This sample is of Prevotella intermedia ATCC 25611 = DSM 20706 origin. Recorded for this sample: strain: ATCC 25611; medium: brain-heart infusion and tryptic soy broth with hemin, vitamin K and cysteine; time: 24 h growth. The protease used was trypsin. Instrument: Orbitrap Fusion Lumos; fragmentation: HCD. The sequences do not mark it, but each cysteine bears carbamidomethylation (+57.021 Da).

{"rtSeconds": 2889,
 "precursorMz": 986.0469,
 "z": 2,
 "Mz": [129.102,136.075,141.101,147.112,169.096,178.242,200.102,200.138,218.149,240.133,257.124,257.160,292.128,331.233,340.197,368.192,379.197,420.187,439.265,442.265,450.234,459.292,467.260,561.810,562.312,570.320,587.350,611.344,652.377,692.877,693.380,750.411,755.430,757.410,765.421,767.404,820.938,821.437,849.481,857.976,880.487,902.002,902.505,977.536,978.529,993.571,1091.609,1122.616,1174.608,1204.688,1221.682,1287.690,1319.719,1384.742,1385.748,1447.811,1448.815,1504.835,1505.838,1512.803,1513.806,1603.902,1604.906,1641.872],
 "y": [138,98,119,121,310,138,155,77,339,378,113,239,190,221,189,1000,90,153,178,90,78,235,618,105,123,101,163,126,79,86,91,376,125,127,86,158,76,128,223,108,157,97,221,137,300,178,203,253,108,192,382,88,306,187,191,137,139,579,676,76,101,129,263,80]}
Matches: {"PAAQVGKDLLEVYQQIAK": "high, 99%"}
Modified residues: none | Chemical formula: C89H147N23O27 | Theoretical neutral mass: 1970.0837 Da | Precursor neutral mass: 1970.079 Da | Peptide ends: one end was not made by the enzyme | Residues the ladder does not order: P1-A2
Peak identities: 129.10 (y1-H2O); 136.08 (imm. Y); 141.10 (a2); 147.11 (y1); 169.10 (b2); 200.10 (int AQ); 200.14 (y2-H2O); 218.15 (y2); 240.13 (b3); 257.12 (int QQ); 292.13 (int YQ); 331.23 (y3); 340.20 (a4); 368.19 (b4); 420.19 (int YQQ); 439.27 (a5); 442.27 (y4-NH3); 450.23 (b5-NH3); 459.29 (y4); 467.26 (b5); 561.81 (b11++); 562.31 (b11++ 13C); 570.32 (y5-NH3); 587.35 (y5); 611.34 (b12++); 652.38 (b7); 692.88 (b13++); 693.38 (b13++ 13C); 750.41 (y6); 767.40 (b8); 820.94 (b15++); 821.44 (b15++ 13C); 849.48 (y7); 857.98 (y15-NH3++); 880.49 (b9); 902.00 (y16++); 977.54 (p-NH3++); 978.53 (y8); 993.57 (b10); 1091.61 (y9); 1122.62 (b11); 1204.69 (y10); 1221.68 (b12); 1319.72 (y11); 1384.74 (b13); 1385.75 (b13 13C); 1447.81 (y12); 1448.82 (y12 13C); 1504.84 (y13); 1505.84 (y13 13C); 1512.80 (b14); 1513.81 (b14 13C); 1603.90 (y14)